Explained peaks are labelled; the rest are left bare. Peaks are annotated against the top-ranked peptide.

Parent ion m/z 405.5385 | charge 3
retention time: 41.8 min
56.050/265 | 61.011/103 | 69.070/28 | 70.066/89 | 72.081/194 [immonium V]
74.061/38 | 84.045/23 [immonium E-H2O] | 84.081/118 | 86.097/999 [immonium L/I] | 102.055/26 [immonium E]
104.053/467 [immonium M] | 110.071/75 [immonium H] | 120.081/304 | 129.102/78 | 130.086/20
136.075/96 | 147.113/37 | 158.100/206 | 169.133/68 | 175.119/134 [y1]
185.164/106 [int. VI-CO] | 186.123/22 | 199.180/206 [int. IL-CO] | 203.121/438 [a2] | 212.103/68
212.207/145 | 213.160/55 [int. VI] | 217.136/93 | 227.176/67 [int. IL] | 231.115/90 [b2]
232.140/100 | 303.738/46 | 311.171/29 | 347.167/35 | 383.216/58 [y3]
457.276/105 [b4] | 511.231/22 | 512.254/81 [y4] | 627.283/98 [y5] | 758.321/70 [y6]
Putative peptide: MVILMDEAHR - 0.99
Modifications: none | Elemental formula: C51H87N15O15S2 | Precursor error: -0.9 ppm | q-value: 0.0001 | Protein match: Type I restriction enzyme endonuclease subunit (R53137_KAKDMLNK_01138, A0ABM9MXR0) | Position in protein: 389-398 | Protein's organism: Fructobacillus tropaeoli | Order taken from the database: M1-V2, A8-H9

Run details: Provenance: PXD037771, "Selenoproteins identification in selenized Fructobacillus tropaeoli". Sample source (organism): Fructobacillus tropaeoli. Digest: trypsin. Acquisition: HCD on Q Exactive HF.